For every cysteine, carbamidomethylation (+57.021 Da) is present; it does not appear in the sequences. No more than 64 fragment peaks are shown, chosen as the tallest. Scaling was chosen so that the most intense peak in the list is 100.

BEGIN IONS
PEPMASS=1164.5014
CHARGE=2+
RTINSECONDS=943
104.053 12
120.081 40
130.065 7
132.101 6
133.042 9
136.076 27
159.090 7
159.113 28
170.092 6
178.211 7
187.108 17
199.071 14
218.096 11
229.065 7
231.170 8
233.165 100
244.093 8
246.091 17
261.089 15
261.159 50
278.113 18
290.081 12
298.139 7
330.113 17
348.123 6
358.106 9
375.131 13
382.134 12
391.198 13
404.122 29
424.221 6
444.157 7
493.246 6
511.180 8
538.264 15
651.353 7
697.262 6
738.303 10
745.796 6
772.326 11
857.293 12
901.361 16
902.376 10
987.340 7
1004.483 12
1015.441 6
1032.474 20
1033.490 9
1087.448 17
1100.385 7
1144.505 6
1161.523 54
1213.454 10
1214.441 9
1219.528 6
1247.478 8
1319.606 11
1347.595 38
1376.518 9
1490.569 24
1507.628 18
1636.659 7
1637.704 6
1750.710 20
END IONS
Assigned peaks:
132.101	y1
231.170	y2
261.159	b2
424.221	b3
538.264	b4
651.353	b5
1032.474	b8
1161.523	b9
1347.595	b10
1507.628	b11
1636.659	b12
1750.710	b13
1015.441	b8-NH3
745.796	b11-NH3²⁺
233.165	a2
1004.483	a8
1319.606	a10
159.113	int. SV-CO
187.108	int. SV
218.096	int. NM-CO
244.093	int. EN
246.091	int. NM
261.089	int. ME
278.113	int. YN
290.081	int. CE
330.113	int. MES-H2O
348.123	int. MES
375.131	int. ENM
382.134	int. EDH
391.198	int. IYN
404.122	int. CEN
511.180	int. EDHE
104.053	immonium M
120.081	immonium F
133.042	immonium C(cam)
136.076	immonium Y
159.090	immonium W
Best hit: FIYNLEDHEWCENMESVL
Chance of being right: 99%
Calculated mass: 2326.9875 Da
Error: +0.3 ppm
Matched intensity: 74%
Cleavages seen: 12 of 17
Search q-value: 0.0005
Neutral mass: 2326.988 Da

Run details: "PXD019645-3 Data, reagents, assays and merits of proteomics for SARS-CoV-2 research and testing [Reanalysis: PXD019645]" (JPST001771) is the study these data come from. The sample: material: cells. Peptides were produced with trypsin as the protease. MS/MS acquired on Orbitrap Fusion Lumos.